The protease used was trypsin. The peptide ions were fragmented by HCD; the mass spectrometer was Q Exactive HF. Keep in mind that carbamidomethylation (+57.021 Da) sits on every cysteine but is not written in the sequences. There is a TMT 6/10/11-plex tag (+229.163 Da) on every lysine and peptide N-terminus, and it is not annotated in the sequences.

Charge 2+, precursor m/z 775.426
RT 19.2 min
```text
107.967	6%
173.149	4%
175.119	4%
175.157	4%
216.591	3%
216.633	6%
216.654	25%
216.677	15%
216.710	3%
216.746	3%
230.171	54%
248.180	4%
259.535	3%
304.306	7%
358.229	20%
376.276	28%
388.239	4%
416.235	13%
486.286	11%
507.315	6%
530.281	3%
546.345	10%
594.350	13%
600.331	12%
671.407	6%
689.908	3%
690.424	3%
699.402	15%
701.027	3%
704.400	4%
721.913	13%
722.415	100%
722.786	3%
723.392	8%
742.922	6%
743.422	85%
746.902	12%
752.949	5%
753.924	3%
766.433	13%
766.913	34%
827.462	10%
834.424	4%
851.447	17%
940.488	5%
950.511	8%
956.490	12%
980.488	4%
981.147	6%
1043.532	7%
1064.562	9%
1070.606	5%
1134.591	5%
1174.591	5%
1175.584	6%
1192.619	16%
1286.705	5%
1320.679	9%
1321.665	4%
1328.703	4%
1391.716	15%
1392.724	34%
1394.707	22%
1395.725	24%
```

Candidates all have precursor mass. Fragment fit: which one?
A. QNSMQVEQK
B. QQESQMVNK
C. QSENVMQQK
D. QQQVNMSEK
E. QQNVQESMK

QQNVQESMK, listed as E. b and y ions that find a matching peak: 4 for A, 6 for B, 4 for C, 8 for D and 16 for E.

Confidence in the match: 99%
Assigned peaks: intact tag at 230.171; b1 at 358.229; y1 at 376.276; b2 at 486.286; y2 at 507.315; y3 at 594.350; b3 at 600.331; a4 at 671.407; b4 at 699.402; y4 at 723.392; p-H2O²⁺ at 766.433; p-NH3²⁺ at 766.913; b5 at 827.462; y5-NH3 at 834.424; y5 at 851.447; y6 at 950.511; b6 at 956.490; b7 at 1043.532; y7 at 1064.562; b8 at 1174.591; y8-NH3 at 1175.584; y8 at 1192.619